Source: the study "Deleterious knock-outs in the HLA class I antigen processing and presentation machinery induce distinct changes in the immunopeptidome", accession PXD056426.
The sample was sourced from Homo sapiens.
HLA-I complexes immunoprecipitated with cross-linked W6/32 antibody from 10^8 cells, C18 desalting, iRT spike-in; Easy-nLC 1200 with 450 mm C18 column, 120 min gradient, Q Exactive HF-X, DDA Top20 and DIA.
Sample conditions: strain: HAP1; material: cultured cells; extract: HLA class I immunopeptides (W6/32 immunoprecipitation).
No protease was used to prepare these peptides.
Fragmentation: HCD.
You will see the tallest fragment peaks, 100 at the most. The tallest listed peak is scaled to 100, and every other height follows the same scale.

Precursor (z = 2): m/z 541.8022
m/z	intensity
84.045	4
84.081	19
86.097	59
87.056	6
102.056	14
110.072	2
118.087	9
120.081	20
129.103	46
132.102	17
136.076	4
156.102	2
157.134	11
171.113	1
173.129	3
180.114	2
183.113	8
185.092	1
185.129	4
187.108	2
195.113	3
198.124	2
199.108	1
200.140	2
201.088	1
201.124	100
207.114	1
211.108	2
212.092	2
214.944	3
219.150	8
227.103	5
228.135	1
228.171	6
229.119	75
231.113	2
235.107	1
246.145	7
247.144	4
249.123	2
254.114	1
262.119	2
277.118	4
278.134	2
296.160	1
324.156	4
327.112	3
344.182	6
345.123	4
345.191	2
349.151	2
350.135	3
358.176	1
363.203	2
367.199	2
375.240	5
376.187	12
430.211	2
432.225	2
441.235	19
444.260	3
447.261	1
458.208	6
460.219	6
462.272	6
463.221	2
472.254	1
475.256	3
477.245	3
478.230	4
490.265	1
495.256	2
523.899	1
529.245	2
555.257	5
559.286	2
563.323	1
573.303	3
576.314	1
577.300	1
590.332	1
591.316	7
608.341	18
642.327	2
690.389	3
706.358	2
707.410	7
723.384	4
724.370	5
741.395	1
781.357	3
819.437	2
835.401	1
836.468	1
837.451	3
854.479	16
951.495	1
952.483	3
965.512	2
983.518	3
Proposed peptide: VEFVKSFNL
Estimated probability: 99%
Lower-ranked matches: nothing close
Elemental formula: C52H79N11O14 | Calculated monoisotopic mass: 1081.5808 Da | Mass error: +8.4 ppm | Matched intensity: 67% | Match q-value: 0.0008 | Source protein: Histone deacetylase 1 (HDAC1, Q13547) | Residues: 285-293 | Species: Homo sapiens | Measured neutral mass: 1081.590 Da | Residues whose order the peaks leave open: K5-S6
Ions assigned:
  84.045 E-H2O immonium
  84.081 K-NH3 immonium
  86.097 L/I immonium
  87.056 N immonium
  102.056 E immonium
  120.081 F immonium
  132.102 y1
  201.124 a2
  207.114 int(SF-CO)
  211.108 b2-H2O
  219.150 int(FV-CO)
  228.135 y2-H2O
  228.171 int(VK)
  229.119 b2
  235.107 int(SF)
  246.145 y2
  247.144 int(FV)
  249.123 int(EF-CO)
  262.119 int(FN)
  277.118 int(EF)
  296.160 y5-NH3^2
  345.191 int(KSF-H2O)
  349.151 int(SFN)
  358.176 b3-H2O
  363.203 int(KSF)
  375.240 int(FVK)
  376.187 b3
  447.261 a4
  462.272 int(FVKS)
  463.221 y4-NH3
  475.256 b4
  477.245 int(KSFN)
  590.332 y5-H2O
  591.316 y5-NH3
  608.341 y5
  690.389 b6
  707.410 y6
  819.437 b7-H2O
  836.468 y7-H2O
  837.451 b7
  854.479 y7
  951.495 b8
  965.512 y8-H2O
  983.518 y8